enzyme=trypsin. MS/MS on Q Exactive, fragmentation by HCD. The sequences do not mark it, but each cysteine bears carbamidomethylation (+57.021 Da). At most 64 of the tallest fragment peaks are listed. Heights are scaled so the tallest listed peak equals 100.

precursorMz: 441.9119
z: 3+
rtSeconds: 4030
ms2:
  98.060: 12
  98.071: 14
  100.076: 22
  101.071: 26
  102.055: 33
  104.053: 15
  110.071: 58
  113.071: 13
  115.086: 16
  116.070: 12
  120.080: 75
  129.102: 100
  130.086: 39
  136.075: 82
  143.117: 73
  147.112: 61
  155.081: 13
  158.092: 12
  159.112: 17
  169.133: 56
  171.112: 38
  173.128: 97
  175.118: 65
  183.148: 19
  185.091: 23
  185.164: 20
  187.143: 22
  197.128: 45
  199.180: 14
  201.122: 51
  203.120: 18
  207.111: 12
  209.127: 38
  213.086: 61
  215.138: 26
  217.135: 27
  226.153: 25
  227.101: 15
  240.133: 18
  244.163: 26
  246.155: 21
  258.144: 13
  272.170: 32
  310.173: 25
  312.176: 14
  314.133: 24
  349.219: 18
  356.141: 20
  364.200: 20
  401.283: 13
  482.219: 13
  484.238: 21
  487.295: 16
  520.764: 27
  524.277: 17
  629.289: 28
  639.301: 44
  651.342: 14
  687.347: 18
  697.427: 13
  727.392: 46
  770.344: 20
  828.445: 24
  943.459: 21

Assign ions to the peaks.
y1 +K at 147.112, y2 +P at 244.163, y6 at 727.392, y6²⁺ at 364.200, y7 +T at 828.445, y8 +D at 943.459, y9²⁺ +P at 520.764, b2 +GL at 171.112, y1-H2O at 129.102, y1-NH3 at 130.086, y2-H2O at 226.153, a2 at 143.117, immonium E at 102.055

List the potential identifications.
#1 GLIPDTPEEKPK	confident, 99%

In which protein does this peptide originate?
Serine racemase (Srr, Q9QZX7), residues 66 to 77.

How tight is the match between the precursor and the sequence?
theoretical_mz=441.9100; error=+4.3 ppm.

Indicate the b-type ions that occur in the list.
b2.

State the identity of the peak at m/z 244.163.
m/z 244.163 is due to y2, that is, the last 2 residues (PK), charge 1+.